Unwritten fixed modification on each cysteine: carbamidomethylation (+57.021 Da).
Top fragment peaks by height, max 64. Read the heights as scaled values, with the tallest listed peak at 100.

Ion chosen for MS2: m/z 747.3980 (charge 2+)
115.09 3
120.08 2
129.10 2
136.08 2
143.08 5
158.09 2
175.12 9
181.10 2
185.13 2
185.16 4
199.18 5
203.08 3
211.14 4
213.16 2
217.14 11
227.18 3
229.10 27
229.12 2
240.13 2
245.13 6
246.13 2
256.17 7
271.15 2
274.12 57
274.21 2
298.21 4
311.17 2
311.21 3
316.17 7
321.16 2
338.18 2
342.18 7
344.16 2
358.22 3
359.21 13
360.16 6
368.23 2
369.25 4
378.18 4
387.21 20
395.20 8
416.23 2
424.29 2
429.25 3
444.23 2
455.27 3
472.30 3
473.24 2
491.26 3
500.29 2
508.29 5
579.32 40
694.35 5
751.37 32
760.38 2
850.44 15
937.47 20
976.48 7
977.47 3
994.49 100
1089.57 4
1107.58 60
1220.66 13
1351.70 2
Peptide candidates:
#1 AAMLLGSVGDALGYR, 99%
PTMs: none | Elemental formula: C65H108N18O20S | Calculated monoisotopic mass: 1492.7708 Da | Error: +7.1 ppm | Cleavages seen: 13 of 14 | Measured neutral mass: 1492.781 Da | Order not shown by the fragments: none
Matched peaks: 175.12 [y1], 338.18 [y2], 395.20 [y3], 508.29 [y4], 579.32 [y5], 694.35 [y6], 751.37 [y7], 850.44 [y8], 937.47 [y9], 994.49 [y10], 1107.58 [y11], 1220.66 [y12], 1351.70 [y13], 143.08 [b2], 274.12 [b3], 387.21 [b4], 500.29 [b5], 158.09 [y1-NH3], 321.16 [y2-NH3], 378.18 [y3-NH3], 491.26 [y4-NH3], 976.48 [y10-H2O], 977.47 [y10-NH3], 1089.57 [y11-H2O], 115.09 [a2], 246.13 [a3], 359.21 [a4], 472.30 [a5], 185.13 [int AL], 199.18 [int LL-CO], 203.08 [int AM], 217.14 [int ML-CO], 227.18 [int LL], 245.13 [int ML], 316.17 [int AML], 358.22 [int MLL], 429.25 [int AMLL], 136.08 [immonium Y]

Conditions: Organism: Homo sapiens. Sample details: clinical group: histologically normal; time: adult; material: heart; extract: SDS-PAGE gel protein fractionation; method: gel fractionation, LTQ Orbitrap Elite; fraction: 16. The proteins had been digested by trypsin. These are HCD spectra.